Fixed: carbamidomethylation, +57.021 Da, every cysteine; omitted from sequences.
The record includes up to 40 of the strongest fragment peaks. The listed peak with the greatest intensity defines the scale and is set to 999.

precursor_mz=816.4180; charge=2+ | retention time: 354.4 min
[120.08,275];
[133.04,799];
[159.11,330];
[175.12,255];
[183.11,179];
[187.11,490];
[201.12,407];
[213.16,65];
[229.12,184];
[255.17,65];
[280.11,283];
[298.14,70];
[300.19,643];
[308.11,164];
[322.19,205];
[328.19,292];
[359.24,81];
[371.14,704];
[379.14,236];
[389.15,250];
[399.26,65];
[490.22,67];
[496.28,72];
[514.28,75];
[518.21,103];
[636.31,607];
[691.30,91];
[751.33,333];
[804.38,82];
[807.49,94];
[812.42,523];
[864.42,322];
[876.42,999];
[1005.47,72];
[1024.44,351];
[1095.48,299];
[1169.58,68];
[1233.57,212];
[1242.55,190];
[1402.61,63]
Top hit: SVLVDLEPGTM[+15.9949]DAIR, probability 98%
Mods: oxidation on M11; Elemental formula: C69H118N18O25S; Theoretical neutral mass: 1630.8236 Da; Error: -1.3 ppm; Share of listed intensity explained: 39%; Bonds covered: 8 of 14; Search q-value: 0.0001; Protein: Tubulin beta chain (TRIADDRAFT_22309, B3RS67); Location: 66-80; Neutral mass: 1630.821 Da; Order not fixed by the main ion series: S1-V2, P8-D12, A13-I14
What each peak is: 159.11 [a2] | 175.12 [y1] | 187.11 [b2] | 300.19 [b3] | 328.19 [int(LVD)] | 359.24 [y3] | 399.26 [b4] | 496.28 [b5-H2O] | 514.28 [b5] | 812.42 [y8-CH4SO] | 876.42 [y8] | 1005.47 [y9] | 1169.58 [y11-CH4SO] | 1233.57 [y11]
Further peaks fit a co-eluting peptide: EVCFACIDGQEFR [z=2] - 229.12 [b2] | 322.19 [y2] | 389.15 [b3] | 636.31 [y5] | 751.33 [y6] | 864.42 [y7] | 1024.44 [y8] | 1095.48 [y9] | 1242.55 [y10]

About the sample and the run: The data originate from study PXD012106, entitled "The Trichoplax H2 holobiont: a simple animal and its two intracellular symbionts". The sample derives from Trichoplax sp. H2. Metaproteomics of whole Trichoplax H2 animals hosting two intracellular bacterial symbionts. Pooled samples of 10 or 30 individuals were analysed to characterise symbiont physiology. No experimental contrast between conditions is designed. Sample details: material: whole animals. Proteins were digested with trypsin. Data were collected with HCD fragmentation on Q Exactive.